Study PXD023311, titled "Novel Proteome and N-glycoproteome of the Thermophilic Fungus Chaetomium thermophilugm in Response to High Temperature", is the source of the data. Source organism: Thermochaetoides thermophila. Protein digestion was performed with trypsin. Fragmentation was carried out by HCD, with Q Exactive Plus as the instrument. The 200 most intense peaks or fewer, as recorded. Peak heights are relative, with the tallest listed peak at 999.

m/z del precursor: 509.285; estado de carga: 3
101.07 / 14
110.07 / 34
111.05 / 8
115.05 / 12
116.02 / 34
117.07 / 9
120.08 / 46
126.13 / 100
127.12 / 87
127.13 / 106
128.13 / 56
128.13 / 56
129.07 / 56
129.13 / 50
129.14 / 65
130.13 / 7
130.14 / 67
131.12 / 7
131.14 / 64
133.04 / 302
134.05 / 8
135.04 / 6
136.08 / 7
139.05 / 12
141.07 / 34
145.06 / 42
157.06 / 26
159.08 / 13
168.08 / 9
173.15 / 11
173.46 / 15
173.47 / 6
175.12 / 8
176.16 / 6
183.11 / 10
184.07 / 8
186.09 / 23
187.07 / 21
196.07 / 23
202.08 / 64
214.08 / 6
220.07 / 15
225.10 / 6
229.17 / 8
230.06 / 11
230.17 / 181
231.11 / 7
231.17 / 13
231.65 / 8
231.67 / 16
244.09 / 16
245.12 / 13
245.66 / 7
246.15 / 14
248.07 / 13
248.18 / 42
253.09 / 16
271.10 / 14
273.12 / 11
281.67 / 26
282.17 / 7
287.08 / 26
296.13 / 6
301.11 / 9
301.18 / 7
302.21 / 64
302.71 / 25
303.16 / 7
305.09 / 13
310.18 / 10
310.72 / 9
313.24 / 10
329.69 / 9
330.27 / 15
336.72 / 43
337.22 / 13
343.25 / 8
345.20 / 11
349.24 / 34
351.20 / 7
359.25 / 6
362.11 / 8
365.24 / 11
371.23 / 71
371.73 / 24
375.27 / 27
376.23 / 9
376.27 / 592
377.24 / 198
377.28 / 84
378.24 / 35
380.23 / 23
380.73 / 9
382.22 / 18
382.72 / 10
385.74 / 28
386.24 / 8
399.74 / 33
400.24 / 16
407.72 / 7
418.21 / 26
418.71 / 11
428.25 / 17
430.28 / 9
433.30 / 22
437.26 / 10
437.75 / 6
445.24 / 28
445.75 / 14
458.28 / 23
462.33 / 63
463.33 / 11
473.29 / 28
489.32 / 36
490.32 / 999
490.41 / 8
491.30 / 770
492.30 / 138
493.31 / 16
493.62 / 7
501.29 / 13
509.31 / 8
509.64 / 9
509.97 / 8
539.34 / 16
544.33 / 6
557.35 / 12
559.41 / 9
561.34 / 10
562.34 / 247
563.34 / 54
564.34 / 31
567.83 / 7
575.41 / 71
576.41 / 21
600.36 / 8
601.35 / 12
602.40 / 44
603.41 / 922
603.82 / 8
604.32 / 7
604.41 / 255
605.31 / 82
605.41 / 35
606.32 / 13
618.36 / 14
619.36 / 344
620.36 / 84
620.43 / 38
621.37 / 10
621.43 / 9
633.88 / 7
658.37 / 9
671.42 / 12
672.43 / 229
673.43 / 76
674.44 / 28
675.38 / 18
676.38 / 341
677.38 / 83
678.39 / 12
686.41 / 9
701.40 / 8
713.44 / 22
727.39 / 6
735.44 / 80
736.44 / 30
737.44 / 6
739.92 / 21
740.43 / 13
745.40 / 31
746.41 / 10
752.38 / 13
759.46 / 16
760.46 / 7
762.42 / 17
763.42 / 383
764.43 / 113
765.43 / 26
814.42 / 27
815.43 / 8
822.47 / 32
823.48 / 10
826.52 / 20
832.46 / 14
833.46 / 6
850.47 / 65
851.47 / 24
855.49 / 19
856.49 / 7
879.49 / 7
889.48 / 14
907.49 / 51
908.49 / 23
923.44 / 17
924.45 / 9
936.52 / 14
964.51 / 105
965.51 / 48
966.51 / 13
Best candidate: (tmt)-FLLC(cam)SGGADK(tmt)
Confidence: secure, 99%
Elemental formula: C62[13C]8H114N14[15N]2O19S; Monoisotopic mass: 1524.8376 Da; Precursor neutral mass: 1524.833 Da; Order not fixed by the main ion series: none
Fragment matches:
ion	m/z
y1	376.27
y2	491.30
y2^2	246.15
y3	562.34
y3^2	281.67
y4	619.36
y4^2	310.18
y5	676.38
y6	763.42
y7	923.44
b1	377.24
b2	490.32
b3	603.41
b5	850.47
b6	907.49
b7	964.51
y1-NH3	359.25
y2-H2O	473.29
y3-H2O	544.33
y4-H2O	601.35
y4-H2O^2	301.18
y5-H2O	658.37
y5-H2O^2	329.69
y6-H2O	745.40
b5-H2O	832.46
b6-H2O	889.48
a1	349.24
a2	462.33
a3	575.41
a5	822.47
a6	879.49
a7	936.52
int GA-CO	101.07
int GG	115.05
int SG-CO	117.07
int GA	129.07
int SG	145.06
int AD-CO	159.08
int SGG-H2O	184.07
int GGA	186.09
int AD	187.07
int SGG	202.08
int C(cam)S-CO	220.07
int C(cam)S-H2O	230.06
int GAD	244.09
int C(cam)S	248.07
int SGGA	273.12
int C(cam)SG-H2O	287.08
int GGAD	301.11
int C(cam)SG	305.09
int C(cam)SGG	362.11
F immonium	120.08
C(cam) immonium	133.04
intact tag	230.17
reporter ion	126.13
reporter ion	127.12
reporter ion	127.13
reporter ion	128.13
reporter ion	128.13
reporter ion	129.13
reporter ion	129.14
reporter ion	130.13
reporter ion	130.14
reporter ion	131.14
C(cam) immonium 13C	134.05
intact tag 13C	231.17
y3^2 13C	282.17
y1 13C	377.28
b1 13C	378.24
a2 13C	463.33
y2 13C	492.30
y2 13C2	493.31
y3 13C	563.34
a3 13C	576.41
b3 13C	604.41
b3 13C2	605.41
y4 13C	620.36
y4 13C2	621.37
y5 13C	677.38
y5 13C2	678.39
y6-H2O 13C	746.41
y6 13C	764.43
y6 13C2	765.43
a5 13C	823.48
b5-H2O 13C	833.46
b5 13C	851.47
b6 13C	908.49
y7 13C	924.45
b7 13C	965.51
b7 13C2	966.51